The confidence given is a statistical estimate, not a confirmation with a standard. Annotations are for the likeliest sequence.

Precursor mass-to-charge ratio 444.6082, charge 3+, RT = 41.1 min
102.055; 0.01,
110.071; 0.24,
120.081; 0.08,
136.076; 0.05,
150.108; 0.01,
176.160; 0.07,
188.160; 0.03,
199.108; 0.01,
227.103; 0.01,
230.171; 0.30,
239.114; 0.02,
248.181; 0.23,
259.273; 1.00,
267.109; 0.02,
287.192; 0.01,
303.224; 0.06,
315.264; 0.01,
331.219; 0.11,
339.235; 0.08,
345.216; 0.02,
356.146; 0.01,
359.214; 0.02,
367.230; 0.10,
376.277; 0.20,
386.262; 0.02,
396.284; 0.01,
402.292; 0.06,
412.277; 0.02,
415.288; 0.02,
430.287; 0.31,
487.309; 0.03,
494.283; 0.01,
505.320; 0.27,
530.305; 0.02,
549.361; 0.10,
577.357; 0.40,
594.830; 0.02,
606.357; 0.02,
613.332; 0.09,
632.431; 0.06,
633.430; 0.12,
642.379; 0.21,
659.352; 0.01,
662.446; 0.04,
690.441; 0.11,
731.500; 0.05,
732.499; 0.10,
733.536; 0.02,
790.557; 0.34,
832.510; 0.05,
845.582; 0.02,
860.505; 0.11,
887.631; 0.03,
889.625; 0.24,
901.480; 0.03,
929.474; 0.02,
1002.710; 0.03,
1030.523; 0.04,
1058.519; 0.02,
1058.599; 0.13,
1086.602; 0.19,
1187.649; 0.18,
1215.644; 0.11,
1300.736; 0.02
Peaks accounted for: 376.277 is y1 | 505.320 is y2 | 642.379 is y3 | 331.219 is b1 | 430.287 is b2 | 577.357 is b3 | 690.441 is b4 | 487.309 is y2-H2O | 412.277 is b2-H2O | 303.224 is a1 | 402.292 is a2 | 549.361 is a3 | 662.446 is a4 | 102.055 is imm. E | 110.071 is imm. H | 120.081 is imm. F | 230.171 is intact tag
Peptide: (tmt)-TVFIHEK(tmt) - confident, 99%
Calculated monoisotopic mass: 1330.8015 Da
Precursor error: +1.0 ppm
Matched intensity: 40%
Cleavages seen: 6 of 6
From protein: Surfactin synthase subunit 3 (srfAC, Q08787)
Protein positions: 68-74
Species: Bacillus subtilis
Precursor neutral mass: 1330.803 Da
Residues the ladder does not order: none

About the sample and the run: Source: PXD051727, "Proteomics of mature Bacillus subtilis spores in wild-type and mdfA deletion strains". The sample material stems from Bacillus subtilis PY79. Sample conditions: strain: PY79; material: mature spores; extract: high pH reversed-phase peptide fraction; fraction: 6. Digested with trypsin. Measured on Orbitrap Fusion.